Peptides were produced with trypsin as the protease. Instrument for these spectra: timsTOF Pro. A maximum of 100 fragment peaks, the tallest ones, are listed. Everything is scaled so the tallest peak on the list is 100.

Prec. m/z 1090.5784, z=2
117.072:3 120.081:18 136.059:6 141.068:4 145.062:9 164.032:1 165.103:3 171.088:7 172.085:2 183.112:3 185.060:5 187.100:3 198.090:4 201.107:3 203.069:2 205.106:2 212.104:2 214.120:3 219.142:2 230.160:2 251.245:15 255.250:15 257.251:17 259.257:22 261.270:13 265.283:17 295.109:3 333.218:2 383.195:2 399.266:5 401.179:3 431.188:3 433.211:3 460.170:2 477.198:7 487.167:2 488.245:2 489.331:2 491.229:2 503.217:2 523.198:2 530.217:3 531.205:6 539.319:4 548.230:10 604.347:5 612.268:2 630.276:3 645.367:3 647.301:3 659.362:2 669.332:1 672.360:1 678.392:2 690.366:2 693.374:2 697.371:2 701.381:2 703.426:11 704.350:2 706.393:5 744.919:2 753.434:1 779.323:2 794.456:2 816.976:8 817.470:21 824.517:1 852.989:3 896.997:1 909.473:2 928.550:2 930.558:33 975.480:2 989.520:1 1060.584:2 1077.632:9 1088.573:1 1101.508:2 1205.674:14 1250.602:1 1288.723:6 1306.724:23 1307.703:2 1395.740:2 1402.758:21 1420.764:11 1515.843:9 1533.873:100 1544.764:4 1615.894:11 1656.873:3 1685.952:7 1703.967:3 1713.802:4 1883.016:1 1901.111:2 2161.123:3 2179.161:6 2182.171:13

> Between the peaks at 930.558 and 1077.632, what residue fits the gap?
The gap equals 147.074 and corresponds to phenylalanine (F), which has a residue mass of 147.068.

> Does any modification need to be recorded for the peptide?
Yes, record a TMTpro tag on the N-terminus.

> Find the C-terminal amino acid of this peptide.
Glutamate (E)

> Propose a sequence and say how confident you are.
[TMTpro]-ALDVNIFQTNLVASGANE
How sure: near certain
Could also be: nothing close

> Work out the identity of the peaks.
- 1533.873: b11
- 930.558: b6
- 1306.724: b9
- 1402.758: b10-H2O
- 817.470: b5
- 120.081: immonium F
- 1205.674: b8
- 1420.764: b10
- 1615.894: b12-NH3
- 703.426: b4
- 548.230: y6
- 1077.632: b7
- 145.062: int. SG
- 1515.843: b11-H2O
- 477.198: y5
- 1685.952: b13-H2O
- 1288.723: b9-H2O
- 531.205: y6-NH3
- 1703.967: b13
- 214.120: int. VN
- 647.301: y7
- 630.276: y7-NH3
- 530.217: y6-H2O
- 460.170: y5-NH3
- 1060.584: b7-NH3
- 975.480: y10
- 489.331: b2
- 1250.602: y12

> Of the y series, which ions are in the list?
y5, y6, y7, y10 and y12.